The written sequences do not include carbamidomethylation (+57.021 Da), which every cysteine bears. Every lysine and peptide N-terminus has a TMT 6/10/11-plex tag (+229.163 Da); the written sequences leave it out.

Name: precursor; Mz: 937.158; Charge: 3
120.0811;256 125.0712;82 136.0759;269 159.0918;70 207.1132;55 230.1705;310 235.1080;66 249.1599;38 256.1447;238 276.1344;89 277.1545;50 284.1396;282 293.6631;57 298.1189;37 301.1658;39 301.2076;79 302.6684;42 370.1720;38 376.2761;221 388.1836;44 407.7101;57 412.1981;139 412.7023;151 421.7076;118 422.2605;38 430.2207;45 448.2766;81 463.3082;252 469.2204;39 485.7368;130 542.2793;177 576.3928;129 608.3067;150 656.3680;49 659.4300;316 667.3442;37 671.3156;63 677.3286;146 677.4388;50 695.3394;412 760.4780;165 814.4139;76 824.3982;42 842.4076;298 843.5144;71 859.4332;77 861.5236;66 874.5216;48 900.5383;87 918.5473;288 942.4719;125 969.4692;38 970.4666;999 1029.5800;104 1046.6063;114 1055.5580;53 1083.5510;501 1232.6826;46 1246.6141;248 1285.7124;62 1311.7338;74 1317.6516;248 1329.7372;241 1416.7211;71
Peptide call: AFCSFQIYAVPWQGTM[Oxidation]TLSK [90%]
PTMs: oxidation on M16
Formula: C124[13C]8H199N27[15N]2O34S2
Calculated mass: 2808.4385 Da
Bond coverage: 14 of 19
Protein: Cystatin-C (CST3, P01034)
Protein positions: 121-140
Organism: Homo sapiens
Order taken from the database: P11-M16
Marked peaks: b6 = 970.47 | b7 = 1083.55 | b4 = 695.34 | y4-H2O = 659.43 | whole tag = 230.17 | b5 = 842.41 | y7-CH4SO = 918.55 | internal-PW = 284.14 | Y immonium = 136.08 | F immonium = 120.08 | y2 = 463.31 | b8 = 1246.61 | b9 = 1317.65 | y10-CH4SO = 1329.74 | internal-PW-CO = 256.14 | y1 = 376.28 | y5-CH4SO = 760.48 | b3 = 608.31 | b4-H2O = 677.33 | internal-PWQ = 412.20 | y3 = 576.39 | a6 = 942.47 | y8-CH4SO = 1046.61 | internal-FQ = 276.13 | b2 = 448.28 | b1 = 301.21 | a5 = 814.41 | b10 = 1416.72 | W immonium = 159.09 | internal-SF = 235.11 | y6-CH4SO = 861.52 | internal-SF-CO = 207.11 | a7 = 1055.56 | internal-IY = 277.15 | y4 = 677.44 | y9-CH4SO = 1232.68 | b5-H2O = 824.40 | internal-PWQG = 469.22 | internal-IY-CO = 249.16 | a4 = 667.34

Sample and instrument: The sample is from Homo sapiens. Sample details: material: lung tissue; clinical group: never-smoker lung adenocarcinoma without EGFR or ALK alteration; extract: tryptic peptides, high-pH reversed-phase fraction, global proteome; fraction: 5. Digestion of the proteins employed trypsin. The measurements used Q Exactive as the mass spectrometer and HCD for fragmentation.